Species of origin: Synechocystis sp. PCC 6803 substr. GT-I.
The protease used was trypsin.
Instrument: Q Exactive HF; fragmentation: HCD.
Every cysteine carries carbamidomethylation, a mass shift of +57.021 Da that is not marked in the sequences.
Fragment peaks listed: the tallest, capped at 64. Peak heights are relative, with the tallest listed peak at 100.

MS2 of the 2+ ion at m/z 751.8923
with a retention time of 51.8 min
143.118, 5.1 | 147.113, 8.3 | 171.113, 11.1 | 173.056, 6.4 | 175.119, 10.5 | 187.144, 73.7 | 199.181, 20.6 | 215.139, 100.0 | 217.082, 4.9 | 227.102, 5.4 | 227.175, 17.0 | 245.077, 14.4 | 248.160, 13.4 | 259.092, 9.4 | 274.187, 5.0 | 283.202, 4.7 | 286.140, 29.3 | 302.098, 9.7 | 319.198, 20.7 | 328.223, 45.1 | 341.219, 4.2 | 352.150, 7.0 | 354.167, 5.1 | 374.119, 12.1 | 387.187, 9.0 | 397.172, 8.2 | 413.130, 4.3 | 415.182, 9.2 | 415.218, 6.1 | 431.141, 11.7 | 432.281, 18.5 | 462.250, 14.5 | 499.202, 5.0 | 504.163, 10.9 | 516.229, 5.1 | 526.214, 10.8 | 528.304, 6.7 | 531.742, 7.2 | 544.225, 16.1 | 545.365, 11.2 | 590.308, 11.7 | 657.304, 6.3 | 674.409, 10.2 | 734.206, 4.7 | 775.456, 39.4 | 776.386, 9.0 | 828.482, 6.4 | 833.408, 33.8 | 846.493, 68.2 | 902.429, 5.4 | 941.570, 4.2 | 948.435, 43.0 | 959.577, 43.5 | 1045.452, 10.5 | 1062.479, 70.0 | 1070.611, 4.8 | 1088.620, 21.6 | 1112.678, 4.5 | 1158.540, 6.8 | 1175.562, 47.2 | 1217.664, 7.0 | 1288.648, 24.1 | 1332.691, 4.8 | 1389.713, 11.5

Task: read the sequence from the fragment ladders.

With m/z 751.8923 and charge 2+, the precursor has a neutral mass of 1501.770 Da.

y ladder (C-terminus first), start = water + proton (19.018):
y1 175.119: +156.101 = R
y2 274.187: +99.068 = V
y4 462.250: +188.063 = perhaps G + M, or S + T (order unknown)
y5 590.308: +128.058 = Q
y6 776.386: +186.078 = W
y7 833.408: +57.022 = G
y8 948.435: +115.027 = a gap consistent with D
y9 1062.479: +114.044 = N
y10 1175.562: +113.083 = L/I
y11 1288.648: +113.086 = L/I
MH+ exceeds the last y ion by 214.13, corresponding to perhaps L/I + T (order unknown)

b ladder from the N-terminus, baseline proton = 1.007:
b2 215.139: +214.132 = perhaps L/I + T (order unknown)
b3 328.223: +113.084 = L/I

Sequence with mass gaps: <gap 214.132>LLN<gap 115.027>GWQ<gap 188.063>VR. L stands for leucine or isoleucine, which have the same mass.

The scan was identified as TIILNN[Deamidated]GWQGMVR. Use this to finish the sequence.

- TI: calculated 214.132, observed 214.132
- N[Deamidated]: calculated 115.027, observed 115.027
- GM: calculated 188.062, observed 188.063
The peptide's calculated mass is 1501.771 Da.

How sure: 99%
Explained peaks:
m/z 173.056: int N[Deamidated]G
m/z 175.119: y1
m/z 187.144: a2
m/z 199.181: int II-CO
m/z 215.139: b2
m/z 227.175: int II
m/z 274.187: y2
m/z 328.223: b3
m/z 341.219: int ILN
m/z 462.250: y4
m/z 531.742: y9^2+
m/z 590.308: y5
m/z 776.386: y6
m/z 833.408: y7
m/z 948.435: y8
m/z 1045.452: y9-NH3
m/z 1062.479: y9
m/z 1158.540: y10-NH3
m/z 1175.562: y10
m/z 1288.648: y11